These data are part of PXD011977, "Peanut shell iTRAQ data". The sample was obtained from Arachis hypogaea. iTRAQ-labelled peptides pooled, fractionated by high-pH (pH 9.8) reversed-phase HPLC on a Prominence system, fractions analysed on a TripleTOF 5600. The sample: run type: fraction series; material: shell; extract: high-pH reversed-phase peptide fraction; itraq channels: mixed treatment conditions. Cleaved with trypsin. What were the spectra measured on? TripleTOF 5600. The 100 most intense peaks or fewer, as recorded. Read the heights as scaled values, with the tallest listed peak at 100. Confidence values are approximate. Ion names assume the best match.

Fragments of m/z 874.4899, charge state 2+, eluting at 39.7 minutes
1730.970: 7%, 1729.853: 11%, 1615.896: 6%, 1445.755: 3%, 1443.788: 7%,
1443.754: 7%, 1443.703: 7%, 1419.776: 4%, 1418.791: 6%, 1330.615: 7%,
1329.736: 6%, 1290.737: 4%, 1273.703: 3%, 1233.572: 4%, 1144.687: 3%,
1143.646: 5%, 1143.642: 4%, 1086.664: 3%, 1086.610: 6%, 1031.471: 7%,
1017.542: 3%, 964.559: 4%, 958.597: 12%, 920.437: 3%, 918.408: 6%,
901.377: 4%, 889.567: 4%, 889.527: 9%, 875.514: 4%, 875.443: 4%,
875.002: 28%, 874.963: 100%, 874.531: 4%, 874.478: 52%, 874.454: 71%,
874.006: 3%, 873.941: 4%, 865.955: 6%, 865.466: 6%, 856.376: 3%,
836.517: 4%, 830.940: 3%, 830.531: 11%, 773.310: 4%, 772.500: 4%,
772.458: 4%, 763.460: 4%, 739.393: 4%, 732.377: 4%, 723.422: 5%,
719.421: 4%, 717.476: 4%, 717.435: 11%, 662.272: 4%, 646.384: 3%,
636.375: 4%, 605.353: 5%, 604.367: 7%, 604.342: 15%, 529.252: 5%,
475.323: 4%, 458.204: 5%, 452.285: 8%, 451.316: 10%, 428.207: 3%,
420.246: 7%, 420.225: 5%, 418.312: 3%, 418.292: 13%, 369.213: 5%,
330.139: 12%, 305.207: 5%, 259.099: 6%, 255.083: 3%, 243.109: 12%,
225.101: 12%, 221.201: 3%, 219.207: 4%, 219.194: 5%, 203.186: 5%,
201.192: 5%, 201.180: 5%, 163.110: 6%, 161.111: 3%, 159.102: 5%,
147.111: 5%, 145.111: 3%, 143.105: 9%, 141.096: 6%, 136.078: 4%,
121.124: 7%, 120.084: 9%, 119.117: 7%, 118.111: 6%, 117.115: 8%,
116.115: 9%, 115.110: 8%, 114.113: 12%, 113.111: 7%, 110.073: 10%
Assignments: immonium H = 110.073; reporter = 113.111; reporter = 114.113; reporter = 115.110; reporter = 116.115; reporter = 117.115; reporter = 118.111; reporter = 119.117; y2-H2O = 225.101; y2 = 243.109; y3 = 330.139; b1 = 418.292; y4 = 458.204; b2 = 475.323; b3 = 604.367; b4 = 717.435; y7-NH3 = 773.310; b5 = 830.531; precursor-H2O 2+ = 865.466; precursor-NH3 2+ = 865.955; y8-NH3 = 901.377; y8 = 918.408; b6 = 958.597; y9 = 1031.471; b7 = 1086.664; b8 = 1143.646; b9-NH3 = 1273.703; b9 = 1290.737; y12 = 1330.615; b10 = 1418.791
Match: (itraq8)-LGEILQQGFQSHS
ID confidence: 0.99
Close rivals: nothing close
Chemical formula: C70[13C]7H122N21[15N]O24; Precursor error: +25.4 ppm; Backbone bonds with an ion: 11 of 12